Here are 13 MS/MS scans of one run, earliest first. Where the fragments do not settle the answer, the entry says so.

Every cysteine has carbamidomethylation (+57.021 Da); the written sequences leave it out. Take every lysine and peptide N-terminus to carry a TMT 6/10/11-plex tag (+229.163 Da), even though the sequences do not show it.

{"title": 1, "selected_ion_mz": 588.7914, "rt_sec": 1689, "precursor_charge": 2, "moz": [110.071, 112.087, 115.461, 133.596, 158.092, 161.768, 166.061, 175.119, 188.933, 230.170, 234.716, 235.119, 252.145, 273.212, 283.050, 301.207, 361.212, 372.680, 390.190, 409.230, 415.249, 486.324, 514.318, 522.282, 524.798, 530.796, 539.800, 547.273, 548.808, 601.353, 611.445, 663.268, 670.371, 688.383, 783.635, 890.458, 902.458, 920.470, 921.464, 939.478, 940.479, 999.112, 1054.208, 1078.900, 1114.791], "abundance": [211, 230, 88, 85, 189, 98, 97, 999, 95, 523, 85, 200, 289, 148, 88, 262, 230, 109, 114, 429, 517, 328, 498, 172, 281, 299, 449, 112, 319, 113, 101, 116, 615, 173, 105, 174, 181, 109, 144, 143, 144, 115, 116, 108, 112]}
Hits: {"ANVSS[Phospho]PHR": "99%"}
Modifications: phosphorylation on S5; Molecular formula: C43[13C]4H79N15[15N]O17P; Matched intensity: 56%; Cleavages seen: 6 of 7; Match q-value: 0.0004
Labelled peaks: H immonium 110.07, R-NH3 immonium 112.09, y(1)-NH3 158.09, y(1) 175.12, tag ion 230.17, internal PH 235.12, a(1) 273.21, b(1) 301.21, y(3) 409.23, b(2) 415.25, a(3) 486.32, b(3) 514.32, p-H3PO4²⁺ 539.80, b(4) 601.35, b(5)-H3PO4 670.37

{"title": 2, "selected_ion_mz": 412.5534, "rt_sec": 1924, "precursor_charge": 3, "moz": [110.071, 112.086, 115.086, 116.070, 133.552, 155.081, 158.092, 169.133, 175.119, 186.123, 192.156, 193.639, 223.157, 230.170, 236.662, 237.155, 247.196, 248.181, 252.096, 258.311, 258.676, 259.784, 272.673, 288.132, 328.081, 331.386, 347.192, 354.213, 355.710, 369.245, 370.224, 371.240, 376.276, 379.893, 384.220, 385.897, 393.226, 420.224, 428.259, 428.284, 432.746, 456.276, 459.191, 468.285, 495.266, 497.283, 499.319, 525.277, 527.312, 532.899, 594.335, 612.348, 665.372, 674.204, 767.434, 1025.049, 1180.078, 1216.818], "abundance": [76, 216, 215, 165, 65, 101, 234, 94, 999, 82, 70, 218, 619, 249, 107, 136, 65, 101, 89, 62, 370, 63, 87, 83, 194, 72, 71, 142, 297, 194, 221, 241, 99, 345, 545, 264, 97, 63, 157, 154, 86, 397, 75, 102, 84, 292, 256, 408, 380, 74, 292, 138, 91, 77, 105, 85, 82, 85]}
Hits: {"RSAPS[Phospho]GPVR": "99%"}
Modifications: phosphorylation on S5; Molecular formula: C46[13C]4H88N16[15N]O17P; Matched intensity: 53%; Cleavages seen: 6 of 8; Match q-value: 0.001
Labelled peaks: R-NH3 immonium 112.09, internal GP 155.08, y(1)-NH3 158.09, y(1) 175.12, y(3)²⁺ 186.12, b(1)²⁺ 193.64, tag ion 230.17, b(2)²⁺ 237.16, b(3)²⁺ 272.67, y(3)-NH3 354.21, b(5)-H3PO4²⁺ 355.71, y(3) 371.24, p-H3PO4³⁺ 379.89, b(6)-H3PO4²⁺ 384.22, y(4) 428.26, b(7)-H3PO4²⁺ 432.75, b(2)-NH3 456.28, y(5)-H3PO4 497.28, b(3)-NH3 527.31, y(6)-H3PO4 594.34, y(7)-H3PO4 665.37, b(6)-H3PO4 767.43

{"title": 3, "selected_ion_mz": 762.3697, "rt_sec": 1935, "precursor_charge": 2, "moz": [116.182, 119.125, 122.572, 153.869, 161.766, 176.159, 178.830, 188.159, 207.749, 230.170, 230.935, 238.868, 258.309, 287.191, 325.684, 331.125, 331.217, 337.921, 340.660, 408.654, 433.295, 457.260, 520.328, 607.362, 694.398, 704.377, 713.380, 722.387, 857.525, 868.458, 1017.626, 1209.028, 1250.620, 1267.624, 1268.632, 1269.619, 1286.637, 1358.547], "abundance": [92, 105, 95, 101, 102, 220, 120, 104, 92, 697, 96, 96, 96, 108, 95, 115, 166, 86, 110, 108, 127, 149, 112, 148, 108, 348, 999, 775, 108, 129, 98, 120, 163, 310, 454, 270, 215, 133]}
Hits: {"TGS[Phospho]TSSSSSGK": "90%", "TGST[Phospho]SSSSSGK": "5%"}
Modifications: phosphorylation on S3; Molecular formula: C52[13C]8H105N14[15N]2O27P; Matched intensity: 35%; Cleavages seen: 6 of 10; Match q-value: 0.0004
Labelled peaks for the first candidate: tag ion 230.17, b(1) 331.22, y(2) 433.30, b(3)-H3PO4 457.26, y(3) 520.33, y(4) 607.36, y(5) 694.40, p-H3PO4²⁺ 713.38, y(7) 868.46

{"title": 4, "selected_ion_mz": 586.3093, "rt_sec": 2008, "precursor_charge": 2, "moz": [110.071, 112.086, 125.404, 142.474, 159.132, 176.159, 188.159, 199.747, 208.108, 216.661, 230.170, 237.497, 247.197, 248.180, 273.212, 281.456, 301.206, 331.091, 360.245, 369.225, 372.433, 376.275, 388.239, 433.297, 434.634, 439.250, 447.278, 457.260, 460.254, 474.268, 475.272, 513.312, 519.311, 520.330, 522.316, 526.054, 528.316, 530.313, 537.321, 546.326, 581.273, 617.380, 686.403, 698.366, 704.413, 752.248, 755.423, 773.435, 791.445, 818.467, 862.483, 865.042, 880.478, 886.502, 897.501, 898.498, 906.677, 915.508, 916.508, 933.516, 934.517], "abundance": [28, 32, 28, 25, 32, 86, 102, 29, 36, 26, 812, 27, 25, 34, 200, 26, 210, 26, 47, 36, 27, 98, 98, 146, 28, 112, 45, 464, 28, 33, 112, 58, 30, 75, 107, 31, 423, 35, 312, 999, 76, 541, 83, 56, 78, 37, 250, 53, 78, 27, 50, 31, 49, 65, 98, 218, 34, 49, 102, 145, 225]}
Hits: {"ASS[Phospho]PSGK": "95%"}
Modifications: phosphorylation on S3; Molecular formula: C41[13C]8H85N10[15N]2O18P; Matched intensity: 43%; Cleavages seen: 6 of 6
Labelled peaks: tag ion 230.17, a(1) 273.21, b(1) 301.21, a(2) 360.25, y(1) 376.28, b(2) 388.24, y(2) 433.30, b(3)-H3PO4 457.26, y(3) 520.33, p-H3PO4²⁺ 537.32, y(4) 617.38, y(5)-H3PO4 686.40, b(6)-H3PO4 698.37, y(6)-H3PO4 773.44

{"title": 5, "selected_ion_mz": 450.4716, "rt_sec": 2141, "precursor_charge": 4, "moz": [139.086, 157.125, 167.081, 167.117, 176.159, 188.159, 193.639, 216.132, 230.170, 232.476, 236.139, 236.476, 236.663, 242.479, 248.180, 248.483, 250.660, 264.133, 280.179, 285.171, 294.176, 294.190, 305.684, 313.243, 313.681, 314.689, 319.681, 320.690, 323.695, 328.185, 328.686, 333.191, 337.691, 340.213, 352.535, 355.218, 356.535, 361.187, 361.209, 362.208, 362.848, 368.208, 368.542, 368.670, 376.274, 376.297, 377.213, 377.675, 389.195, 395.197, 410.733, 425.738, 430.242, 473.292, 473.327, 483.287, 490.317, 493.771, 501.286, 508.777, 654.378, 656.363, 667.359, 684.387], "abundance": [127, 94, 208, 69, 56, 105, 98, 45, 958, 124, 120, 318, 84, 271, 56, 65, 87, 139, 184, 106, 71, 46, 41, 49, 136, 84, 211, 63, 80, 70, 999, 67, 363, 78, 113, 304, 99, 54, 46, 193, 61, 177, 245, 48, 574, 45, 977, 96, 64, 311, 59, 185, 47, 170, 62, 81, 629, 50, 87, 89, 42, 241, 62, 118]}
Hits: {"RNSS[Phospho]PPPS[Phospho]PNK": "80%", "RNS[Phospho]SPPPS[Phospho]PNK": "15%"}
Labelled peaks for the first candidate: b(1)²⁺ 193.64, tag ion 230.17, b(2)²⁺ 250.66, b(3)-H2O²⁺ 285.17, b(3)²⁺ 294.18, y(3)²⁺ 294.19, b(4)-H3PO4²⁺ 328.69, b(4)-H2O²⁺ 368.67, y(1) 376.27, b(5)-H3PO4²⁺ 377.21, b(4)²⁺ 377.68, b(6)-H3PO4²⁺ 425.74, y(2)-NH3 473.29, b(2)-NH3 483.29, y(2) 490.32, b(4)-H3PO4 656.36

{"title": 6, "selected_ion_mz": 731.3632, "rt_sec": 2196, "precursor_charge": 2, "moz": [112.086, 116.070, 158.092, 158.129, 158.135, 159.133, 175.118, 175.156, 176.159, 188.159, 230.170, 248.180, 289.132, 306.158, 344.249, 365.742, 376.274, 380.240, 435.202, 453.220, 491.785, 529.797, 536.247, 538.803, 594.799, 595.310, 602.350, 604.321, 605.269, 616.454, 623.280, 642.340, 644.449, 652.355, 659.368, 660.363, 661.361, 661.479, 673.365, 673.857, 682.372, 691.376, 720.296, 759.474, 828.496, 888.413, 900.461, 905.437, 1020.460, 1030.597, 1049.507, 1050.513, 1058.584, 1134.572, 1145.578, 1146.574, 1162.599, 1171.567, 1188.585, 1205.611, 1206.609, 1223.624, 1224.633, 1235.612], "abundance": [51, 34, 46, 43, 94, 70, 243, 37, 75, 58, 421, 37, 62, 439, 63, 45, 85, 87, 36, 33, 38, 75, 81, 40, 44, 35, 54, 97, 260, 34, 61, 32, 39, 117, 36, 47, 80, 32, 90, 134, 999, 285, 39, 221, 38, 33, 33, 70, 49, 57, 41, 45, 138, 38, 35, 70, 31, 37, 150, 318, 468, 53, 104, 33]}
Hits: {"GKDS[Phospho]TEMR": "98%"}
Modifications: phosphorylation on S4; Molecular formula: C51[13C]8H103N14[15N]2O22PS; Matched intensity: 47%; Cleavages seen: 6 of 7; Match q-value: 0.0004
Labelled peaks: R-NH3 immonium 112.09, y(1)-NH3 158.09, y(1) 175.12, tag ion 230.17, y(2)-NH3 289.13, y(2) 306.16, y(3) 435.20, b(6)-H3PO4²⁺ 529.80, y(4) 536.25, b(7)-H3PO4²⁺ 595.31, y(5)-H3PO4 605.27, a(2) 616.45, b(2) 644.45, p-H3PO4²⁺ 682.37, y(6)-H3PO4 720.30, b(3) 759.47, b(4)-H3PO4 828.50, b(6)-H3PO4 1058.58

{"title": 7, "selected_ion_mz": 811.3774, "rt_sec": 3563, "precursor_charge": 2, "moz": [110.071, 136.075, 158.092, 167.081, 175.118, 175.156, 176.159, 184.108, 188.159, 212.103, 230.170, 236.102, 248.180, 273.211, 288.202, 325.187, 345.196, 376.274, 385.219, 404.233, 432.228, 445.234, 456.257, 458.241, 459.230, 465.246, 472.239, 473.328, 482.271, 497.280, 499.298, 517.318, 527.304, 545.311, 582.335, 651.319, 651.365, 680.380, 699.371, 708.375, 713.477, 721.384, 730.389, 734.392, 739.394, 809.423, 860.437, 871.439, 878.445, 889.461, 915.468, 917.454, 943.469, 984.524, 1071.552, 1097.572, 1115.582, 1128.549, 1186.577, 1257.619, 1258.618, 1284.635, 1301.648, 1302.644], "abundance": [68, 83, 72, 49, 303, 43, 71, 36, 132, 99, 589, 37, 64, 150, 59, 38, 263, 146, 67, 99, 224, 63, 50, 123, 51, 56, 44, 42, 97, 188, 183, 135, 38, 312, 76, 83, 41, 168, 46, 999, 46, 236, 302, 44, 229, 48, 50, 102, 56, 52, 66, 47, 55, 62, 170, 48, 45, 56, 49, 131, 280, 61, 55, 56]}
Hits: {"DSLYTS[Phospho]M[Oxidation]PNLR": "98%"}
Modifications: phosphorylation on S6 and oxidation on M7; Molecular formula: C63[13C]4H110N16[15N]O25PS; Matched intensity: 50%; Cleavages seen: 8 of 10; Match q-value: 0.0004
Labelled peaks: Y immonium 136.08, y(1)-NH3 158.09, y(1) 175.12, tag ion 230.17, y(2) 288.20, internal PNL 325.19, b(1) 345.20, y(3)-NH3 385.22, a(2) 404.23, b(2) 432.23, y(4)-NH3 482.27, y(4) 499.30, a(3) 517.32, b(3)-H2O 527.30, b(3) 545.31, y(5)-CH4SO 582.34, a(4) 680.38, b(4) 708.38, b(5) 809.42, b(6)-H3PO4 878.45

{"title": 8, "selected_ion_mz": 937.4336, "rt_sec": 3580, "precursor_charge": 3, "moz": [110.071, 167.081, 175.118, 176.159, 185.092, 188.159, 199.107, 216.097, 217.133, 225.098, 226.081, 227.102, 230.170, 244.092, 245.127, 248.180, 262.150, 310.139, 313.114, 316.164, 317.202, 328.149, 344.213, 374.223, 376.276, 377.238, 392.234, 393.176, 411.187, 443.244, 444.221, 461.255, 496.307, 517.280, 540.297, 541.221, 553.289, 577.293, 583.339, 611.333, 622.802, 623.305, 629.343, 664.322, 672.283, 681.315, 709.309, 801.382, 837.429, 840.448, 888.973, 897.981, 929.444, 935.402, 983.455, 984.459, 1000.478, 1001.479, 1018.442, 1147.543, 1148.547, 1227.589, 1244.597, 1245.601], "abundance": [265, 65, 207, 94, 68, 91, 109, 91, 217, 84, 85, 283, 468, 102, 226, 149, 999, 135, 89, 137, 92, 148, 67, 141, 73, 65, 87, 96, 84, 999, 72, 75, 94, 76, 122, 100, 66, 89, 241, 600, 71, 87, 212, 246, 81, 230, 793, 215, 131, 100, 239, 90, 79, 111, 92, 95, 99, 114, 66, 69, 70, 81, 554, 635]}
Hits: {"SGS[Phospho]PAPETTNESVPFAQHSSLDSR": "99%"}
Modifications: phosphorylation on S3; Molecular formula: C112[13C]4H182N32[15N]O46P; Matched intensity: 81%; Cleavages seen: 14 of 23; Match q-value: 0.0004
Labelled peaks: H immonium 110.07, y(1) 175.12, internal PE-CO 199.11, internal TN 216.10, internal PF-CO 217.13, internal HS 225.10, internal NE-H2O 226.08, internal PE 227.10, tag ion 230.17, internal NE 244.09, internal PF 245.13, y(2) 262.15, internal PET-H2O 310.14, internal PFA 316.16, b(1) 317.20, internal PET 328.15, b(2) 374.22, b(3)-H3PO4 443.24, internal PFAQ 444.22, b(4)-H3PO4 540.30, b(3) 541.22, y(5) 577.29, b(5)-H3PO4 611.33, y(11)²⁺ 622.80, y(11)²⁺ iso1 623.31, y(6) 664.32, internal PETTNE 672.28, a(5) 681.32, b(5) 709.31, y(7) 801.38, b(7)-H3PO4 837.43, y(8) 929.44, b(7) 935.40, y(9)-NH3 983.46, y(9)-NH3 iso1 984.46, y(9) 1000.48, y(9) iso1 1001.48, b(8)-H2O 1018.44, y(10) 1147.54, y(10) iso1 1148.55, y(11) 1244.60, y(11) iso1 1245.60

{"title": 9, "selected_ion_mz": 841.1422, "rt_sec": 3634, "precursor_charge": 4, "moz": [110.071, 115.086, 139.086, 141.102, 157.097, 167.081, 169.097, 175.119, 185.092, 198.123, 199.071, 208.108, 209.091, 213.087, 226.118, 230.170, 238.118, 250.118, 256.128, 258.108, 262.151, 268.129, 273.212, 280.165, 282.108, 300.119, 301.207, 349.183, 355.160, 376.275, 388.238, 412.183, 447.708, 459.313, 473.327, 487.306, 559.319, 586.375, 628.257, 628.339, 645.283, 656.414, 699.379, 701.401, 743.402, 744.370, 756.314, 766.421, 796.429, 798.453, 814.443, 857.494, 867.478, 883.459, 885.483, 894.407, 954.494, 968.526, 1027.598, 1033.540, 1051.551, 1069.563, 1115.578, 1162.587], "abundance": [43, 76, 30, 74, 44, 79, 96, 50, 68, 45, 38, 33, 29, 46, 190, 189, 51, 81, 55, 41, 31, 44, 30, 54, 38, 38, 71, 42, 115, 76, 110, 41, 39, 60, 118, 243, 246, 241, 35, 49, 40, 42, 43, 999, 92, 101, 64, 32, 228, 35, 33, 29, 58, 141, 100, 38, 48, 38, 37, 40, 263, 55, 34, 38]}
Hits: {"ASVVDPSTESSPAPQEGSEQPASPAS[Phospho]PLSSR": "99%"}
Modifications: phosphorylation on S26; Molecular formula: C134[13C]4H223N37[15N]O57P; Matched intensity: 80%; Cleavages seen: 13 of 30; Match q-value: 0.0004
Labelled peaks: internal PA-CO 141.10, internal PS-CO 157.10, internal PS-H2O 167.08, internal PA 169.10, y(1) 175.12, internal PS 185.09, internal PQ-CO 198.12, internal DP 213.09, internal PQ 226.12, tag ion 230.17, internal SPA-H2O 238.12, internal SPA 256.13, internal QE 258.11, y(2) 262.15, a(1) 273.21, y(5)²⁺ 280.17, internal DPS-H2O 282.11, internal DPS 300.12, b(1) 301.21, y(3) 349.18, internal PQE 355.16, b(2) 388.24, internal PQEG 412.18, y(8)²⁺ 447.71, a(3) 459.31, b(3) 487.31, y(5) 559.32, b(4) 586.38, internal PQEGSE 628.26, y(6)-H3PO4 628.34, y(7)-H3PO4 699.38, b(5) 701.40, y(8)-H3PO4 796.43, b(6) 798.45, a(7) 857.49, b(7)-H2O 867.48, y(9)-H3PO4 883.46, b(7) 885.48, y(8) 894.41, y(10)-H3PO4 954.49, b(8)-H2O 968.53, y(11)-H3PO4 1051.55, b(9) 1115.58

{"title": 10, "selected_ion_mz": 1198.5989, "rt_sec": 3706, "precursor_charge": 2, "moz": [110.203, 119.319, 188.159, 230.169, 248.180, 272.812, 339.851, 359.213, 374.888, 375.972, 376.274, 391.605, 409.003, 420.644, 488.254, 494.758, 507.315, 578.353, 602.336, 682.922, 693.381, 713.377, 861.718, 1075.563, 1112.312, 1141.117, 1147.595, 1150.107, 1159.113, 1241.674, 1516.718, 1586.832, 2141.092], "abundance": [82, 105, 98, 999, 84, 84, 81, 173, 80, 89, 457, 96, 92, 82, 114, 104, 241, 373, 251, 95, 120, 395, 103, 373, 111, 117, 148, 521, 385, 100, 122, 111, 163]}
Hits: {"EERS[Phospho]PQTLAPVGEDAMK": "85%", "EERSPQT[Phospho]LAPVGEDAMK": "10%"}
Modifications: phosphorylation on S4; Molecular formula: C93[13C]8H169N24[15N]2O36PS; Matched intensity: 51%; Cleavages seen: 7 of 16; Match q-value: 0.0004
Labelled peaks for the first candidate: tag ion 230.17, b(1) 359.21, y(1) 376.27, b(2) 488.25, y(2) 507.32, y(3) 578.35, y(4) 693.38, b(4)-H3PO4 713.38, y(8) 1075.56, y(10)-H2O 1241.67

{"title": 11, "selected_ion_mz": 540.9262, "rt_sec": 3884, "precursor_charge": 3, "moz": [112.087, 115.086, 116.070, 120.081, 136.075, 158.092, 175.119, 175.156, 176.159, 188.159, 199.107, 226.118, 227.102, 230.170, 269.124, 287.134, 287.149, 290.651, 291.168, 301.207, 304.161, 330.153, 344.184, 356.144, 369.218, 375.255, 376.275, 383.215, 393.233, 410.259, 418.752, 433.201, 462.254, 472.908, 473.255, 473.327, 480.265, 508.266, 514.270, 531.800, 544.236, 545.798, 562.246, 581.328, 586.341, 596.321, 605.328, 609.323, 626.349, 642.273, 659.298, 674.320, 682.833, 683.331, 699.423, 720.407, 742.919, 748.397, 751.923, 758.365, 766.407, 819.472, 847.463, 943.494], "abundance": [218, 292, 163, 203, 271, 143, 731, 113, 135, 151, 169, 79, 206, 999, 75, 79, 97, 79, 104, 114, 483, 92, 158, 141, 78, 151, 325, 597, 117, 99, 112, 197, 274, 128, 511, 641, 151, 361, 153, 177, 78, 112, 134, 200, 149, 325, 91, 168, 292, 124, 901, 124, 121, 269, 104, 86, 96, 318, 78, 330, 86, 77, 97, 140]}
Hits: {"YS[Phospho]FRVPEEER": "99%"}
Modifications: phosphorylation on S2; Molecular formula: C66[13C]4H107N17[15N]O24P; Matched intensity: 49%; Cleavages seen: 7 of 9; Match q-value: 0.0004
Labelled peaks: R-NH3 immonium 112.09, F immonium 120.08, Y immonium 136.08, y(1)-NH3 158.09, y(1) 175.12, tag ion 230.17, y(2)-NH3 287.13, y(2) 304.16, y(5)²⁺ 330.15, internal PEE 356.14, b(4)-H3PO4²⁺ 383.22, b(1) 393.23, y(3) 433.20, b(2)-H3PO4 462.25, p-H3PO4³⁺ 508.27, y(4)-H2O 544.24, b(7)-H3PO4²⁺ 545.80, y(4) 562.25, b(3)-H3PO4 609.32, y(5)-NH3 642.27, y(5) 659.30, y(6) 758.37

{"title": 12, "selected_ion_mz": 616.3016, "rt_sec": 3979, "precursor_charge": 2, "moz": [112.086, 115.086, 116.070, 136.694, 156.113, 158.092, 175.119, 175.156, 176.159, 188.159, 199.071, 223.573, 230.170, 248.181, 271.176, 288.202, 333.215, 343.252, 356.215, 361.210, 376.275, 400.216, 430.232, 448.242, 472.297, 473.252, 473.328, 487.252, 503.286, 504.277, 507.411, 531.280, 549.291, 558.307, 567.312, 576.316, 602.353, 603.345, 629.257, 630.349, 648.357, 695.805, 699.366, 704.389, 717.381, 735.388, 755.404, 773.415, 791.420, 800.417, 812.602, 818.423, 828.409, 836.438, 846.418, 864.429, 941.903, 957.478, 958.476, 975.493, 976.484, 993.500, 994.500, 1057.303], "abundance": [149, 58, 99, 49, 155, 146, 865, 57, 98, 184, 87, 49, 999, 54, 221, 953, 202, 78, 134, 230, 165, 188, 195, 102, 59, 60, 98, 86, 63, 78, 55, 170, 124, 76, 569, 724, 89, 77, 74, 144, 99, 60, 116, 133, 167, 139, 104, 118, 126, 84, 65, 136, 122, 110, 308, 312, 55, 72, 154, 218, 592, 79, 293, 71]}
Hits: {"MS[Phospho]TVSELR": "80%", "MST[Phospho]VSELR": "20%"}
Labelled peaks for the first candidate: R-NH3 immonium 112.09, y(1)-NH3 158.09, y(1) 175.12, tag ion 230.17, y(2)-NH3 271.18, y(2) 288.20, a(1) 333.22, b(1) 361.21, y(3)-NH3 400.22, b(2)-H3PO4 430.23, y(4)-NH3 487.25, y(4) 504.28, b(3)-H3PO4 531.28, p-H3PO4²⁺ 567.31, y(5) 603.35, b(3) 629.26, b(4)-H3PO4 630.35, y(6) 704.39, b(5)-H3PO4 717.38, y(7)-H3PO4 773.42, b(6)-H3PO4 846.42

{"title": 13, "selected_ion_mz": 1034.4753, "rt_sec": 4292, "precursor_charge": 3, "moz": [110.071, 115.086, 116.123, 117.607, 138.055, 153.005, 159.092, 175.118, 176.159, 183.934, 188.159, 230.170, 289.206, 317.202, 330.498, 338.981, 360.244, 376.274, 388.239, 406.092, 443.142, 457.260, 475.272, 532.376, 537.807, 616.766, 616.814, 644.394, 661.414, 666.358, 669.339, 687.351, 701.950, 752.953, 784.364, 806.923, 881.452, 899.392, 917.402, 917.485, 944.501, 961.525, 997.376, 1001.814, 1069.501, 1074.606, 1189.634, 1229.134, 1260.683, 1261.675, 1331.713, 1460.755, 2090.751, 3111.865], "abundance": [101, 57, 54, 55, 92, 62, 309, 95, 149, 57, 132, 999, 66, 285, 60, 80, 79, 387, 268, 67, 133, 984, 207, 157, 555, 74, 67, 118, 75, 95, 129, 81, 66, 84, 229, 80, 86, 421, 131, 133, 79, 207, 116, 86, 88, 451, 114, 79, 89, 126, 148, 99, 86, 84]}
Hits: {"SAS[Phospho]PDDDLGSSNWEAADLGNEERK": "95%"}
Modifications: phosphorylation on S3; Molecular formula: C120[13C]8H200N33[15N]2O52P; Matched intensity: 73%; Cleavages seen: 12 of 23
Labelled peaks: W immonium 159.09, tag ion 230.17, a(1) 289.21, b(1) 317.20, a(2) 360.24, y(1) 376.27, b(2) 388.24, internal PDDD 443.14, b(3)-H3PO4 457.26, y(2) 532.38, y(7)²⁺ 537.81, y(3)-NH3 644.39, y(3) 661.41, y(10)²⁺ 666.36, b(5)-H3PO4 669.34, b(6)-H3PO4 784.36, b(7)-H3PO4 899.39, y(6)-NH3 944.50, y(6) 961.53, b(7) 997.38, p-H3PO4³⁺ 1001.81, b(9)-H3PO4 1069.50, y(7) 1074.61, y(8) 1189.63, y(9) 1260.68, y(10) 1331.71, y(11) 1460.76

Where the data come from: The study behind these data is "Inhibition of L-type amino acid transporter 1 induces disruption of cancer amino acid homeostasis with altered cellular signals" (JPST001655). The analysed material came from Homo sapiens. Conditions of this sample: material: biliary tract cancer cells; strain: KKU-055; time: 30 min; extract: Fe(III)-IMAC phosphopeptide enrichment. Protease: trypsin. What were the spectra measured on? Q Exactive.